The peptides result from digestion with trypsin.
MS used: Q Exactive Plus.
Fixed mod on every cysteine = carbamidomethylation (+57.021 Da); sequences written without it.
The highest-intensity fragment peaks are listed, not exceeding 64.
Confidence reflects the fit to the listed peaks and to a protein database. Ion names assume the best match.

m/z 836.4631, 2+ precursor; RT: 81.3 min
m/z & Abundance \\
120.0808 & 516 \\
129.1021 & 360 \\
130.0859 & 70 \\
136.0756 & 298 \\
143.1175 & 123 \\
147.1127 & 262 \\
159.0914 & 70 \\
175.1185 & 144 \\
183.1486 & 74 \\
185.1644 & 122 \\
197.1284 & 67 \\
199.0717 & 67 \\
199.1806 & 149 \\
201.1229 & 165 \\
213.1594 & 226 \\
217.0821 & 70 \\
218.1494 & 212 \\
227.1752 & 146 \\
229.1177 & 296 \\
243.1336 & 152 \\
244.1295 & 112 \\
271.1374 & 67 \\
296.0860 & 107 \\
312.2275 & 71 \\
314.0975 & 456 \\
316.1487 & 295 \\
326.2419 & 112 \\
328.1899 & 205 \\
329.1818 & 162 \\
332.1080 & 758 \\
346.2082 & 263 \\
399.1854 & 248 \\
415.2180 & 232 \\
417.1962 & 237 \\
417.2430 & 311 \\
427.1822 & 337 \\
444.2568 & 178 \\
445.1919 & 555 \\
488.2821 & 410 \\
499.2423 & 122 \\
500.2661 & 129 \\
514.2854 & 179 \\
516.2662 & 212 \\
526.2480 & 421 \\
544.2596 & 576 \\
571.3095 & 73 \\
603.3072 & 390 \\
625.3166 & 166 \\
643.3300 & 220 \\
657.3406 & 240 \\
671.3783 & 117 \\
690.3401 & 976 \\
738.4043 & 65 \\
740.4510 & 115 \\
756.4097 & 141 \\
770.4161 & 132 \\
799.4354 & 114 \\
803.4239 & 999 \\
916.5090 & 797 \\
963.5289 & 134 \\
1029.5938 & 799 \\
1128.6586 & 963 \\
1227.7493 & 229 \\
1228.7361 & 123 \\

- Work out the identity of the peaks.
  [(147.11, "y1 +K"), (218.15, "y2 +A"), (346.21, "y3 +Q"), (417.24, "y4 +A"), (488.28, "y5 +A"), (603.31, "y6 +D"), (690.34, "y7 +S"), (803.42, "y8 +I"), (916.51, "y9 +L"), (1029.59, "y10 +L"), (1128.66, "y11 +V"), (217.08, "b2 +ES"), (332.11, "b3 +D"), (445.19, "b4 +L"), (544.26, "b5 +V"), (643.33, "b6 +V"), (756.41, "b7 +L"), (129.10, "y1-H2O"), (130.09, "y1-NH3"), (201.12, "y2-NH3"), (329.18, "y3-NH3"), (199.07, "b2-H2O"), (314.10, "b3-H2O"), (427.18, "b4-H2O"), (526.25, "b5-H2O"), (625.32, "b6-H2O"), (738.40, "b7-H2O"), (417.20, "a4"), (516.27, "a5"), (185.16, "int LV-CO"), (199.18, "int LL-CO"), (213.16, "int LV"), (227.18, "int LL"), (229.12, "int DL"), (271.14, "int AAQ"), (312.23, "int LVV"), (316.15, "int SDL"), (326.24, "int VLL"), (415.22, "int SDLV")]

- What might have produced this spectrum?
  ESDLVVLLISDAAQAK (99%)

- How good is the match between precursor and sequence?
  Since the calculated m/z is 836.4618, the error works out to +1.5 ppm.